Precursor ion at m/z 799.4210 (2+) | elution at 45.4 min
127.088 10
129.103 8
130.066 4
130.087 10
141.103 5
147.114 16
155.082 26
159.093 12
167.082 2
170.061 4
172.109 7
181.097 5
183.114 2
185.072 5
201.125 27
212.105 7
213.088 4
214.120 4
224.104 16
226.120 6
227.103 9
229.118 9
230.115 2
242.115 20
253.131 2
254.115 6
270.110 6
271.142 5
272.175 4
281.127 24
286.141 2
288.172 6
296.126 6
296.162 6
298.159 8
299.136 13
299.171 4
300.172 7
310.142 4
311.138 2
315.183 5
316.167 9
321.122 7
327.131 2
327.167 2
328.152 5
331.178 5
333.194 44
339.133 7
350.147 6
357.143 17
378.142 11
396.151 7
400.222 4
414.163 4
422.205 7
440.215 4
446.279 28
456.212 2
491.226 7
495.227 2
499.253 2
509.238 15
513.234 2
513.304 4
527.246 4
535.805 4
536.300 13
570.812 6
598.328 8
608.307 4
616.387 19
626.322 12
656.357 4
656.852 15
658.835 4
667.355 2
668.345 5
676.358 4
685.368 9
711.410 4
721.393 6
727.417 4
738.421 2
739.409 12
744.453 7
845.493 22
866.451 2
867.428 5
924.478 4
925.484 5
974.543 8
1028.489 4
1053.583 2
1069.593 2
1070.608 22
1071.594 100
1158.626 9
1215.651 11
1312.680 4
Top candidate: DLGPGSPQ[Deamidated]TQGIIWK [99%]
Molecular formula: C72H112N18O23; Calculated monoisotopic mass: 1596.8148 Da; Mass error: +7.9 ppm; Share of listed intensity explained: 66%; Backbone bonds with an ion: 12 of 14; Protein: Calpain-8 (CAPN8, A6NHC0); Protein positions: 62-76; Protein's organism: Homo sapiens; Order not shown by the fragments: D1-L2, G11-I12
Annotation: 127.088 GP-CO internal, 129.103 y1-H2O, 130.087 y1-NH3, 147.114 y1, 155.082 GP internal, 159.093 imm W, 201.125 a2, 212.105 GPG internal, 224.104 PGS-H2O internal, 227.103 PQ[Deamidated] internal, 229.118 b2, 230.115 TQ internal, 242.115 PGS internal, 272.175 IW-CO internal, 286.141 b3, 299.136 GPGS internal, 299.171 QGI internal, 300.172 IW internal, 310.142 PQ[Deamidated]T-H2O internal, 315.183 y2-H2O, 316.167 y2-NH3, 328.152 PQ[Deamidated]T internal, 333.194 y2, 400.222 TQGI internal, 422.205 b5-H2O, 440.215 b5, 446.279 y3, 456.212 PQ[Deamidated]TQ internal, 499.253 a6, 509.238 b6-H2O, 513.234 PQ[Deamidated]TQG internal, 527.246 b6, 536.300 y9^2, 570.812 y10-H2O^2, 616.387 y5, 626.322 PQ[Deamidated]TQGI internal, 656.852 y12^2, 676.358 y13-H2O^2, 685.368 y13^2, 727.417 y6-NH3, 744.453 y6, 845.493 y7, 974.543 y8, 1053.583 y9-H2O, 1071.594 y9, 1158.626 y10, 1215.651 y11, 1312.680 y12

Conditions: The sample analysed here came from Homo sapiens. Proteins were proteolysed with trypsin. Fragmentation by HCD.